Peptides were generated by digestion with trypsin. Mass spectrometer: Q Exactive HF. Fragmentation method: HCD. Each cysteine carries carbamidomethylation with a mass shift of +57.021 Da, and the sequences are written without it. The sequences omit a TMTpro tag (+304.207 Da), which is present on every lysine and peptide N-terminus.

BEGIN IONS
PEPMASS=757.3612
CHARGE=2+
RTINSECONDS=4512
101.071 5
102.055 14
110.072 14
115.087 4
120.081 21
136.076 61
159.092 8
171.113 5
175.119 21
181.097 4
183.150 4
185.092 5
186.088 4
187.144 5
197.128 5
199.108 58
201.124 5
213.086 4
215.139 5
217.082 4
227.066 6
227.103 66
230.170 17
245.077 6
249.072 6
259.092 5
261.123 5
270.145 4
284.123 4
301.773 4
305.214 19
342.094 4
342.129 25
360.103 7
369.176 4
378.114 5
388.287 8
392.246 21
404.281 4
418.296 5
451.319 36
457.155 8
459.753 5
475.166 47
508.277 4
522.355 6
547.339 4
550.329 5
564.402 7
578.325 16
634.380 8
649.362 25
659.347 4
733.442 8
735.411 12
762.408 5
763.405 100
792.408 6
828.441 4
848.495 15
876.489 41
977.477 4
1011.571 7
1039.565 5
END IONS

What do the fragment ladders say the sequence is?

Charge 2+ and m/z 757.3612 put the neutral mass of the precursor at 1512.708 Da.

y-ion ladder, read starting at the C-terminus, from H2O plus a proton (19.018):
y2 249.072: +230.054 = perhaps D + D
y3 378.114: +129.042 = E
y4 475.166: +97.052 = P
Last y ion to whole peptide (MH+): 1038.55 = a gap of unknown composition

b ions, from the N-terminus, starting at a proton (1.007):
b1 392.246: +391.239 = S with the terminal +304.21
b2 578.325: +186.079 = W
b3 649.362: +71.037 = A
b4 763.405: +114.043 = N
b5 876.489: +113.084 = L/I

The complement of y 475.166 lies 163.07 from b 876.489: Y

From these steps alone: SWANLYPE(230.054 Da). Each L may be isoleucine.

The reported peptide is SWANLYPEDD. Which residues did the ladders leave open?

230.054 Da is DD, whose residues add up to 230.054.
Peptide mass: 1512.706 Da (calculated).

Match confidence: near certain
Annotated peaks:
102.055,imm. E
136.076,imm. Y
159.092,imm. W
186.088,internal-AN
199.108,internal-PE-CO
217.082,internal-ED-CO
227.066,internal-ED-H2O
227.103,internal-PE
245.077,internal-ED
249.072,y_2
261.123,internal-YP
305.214,whole tag
342.129,internal-PED
360.103,y_3-H2O
378.114,y_3
392.246,b_1
457.155,y_4-H2O
475.166,y_4
550.329,a_2
578.325,b_2
649.362,b_3
735.411,a_4
763.405,b_4
848.495,a_5
876.489,b_5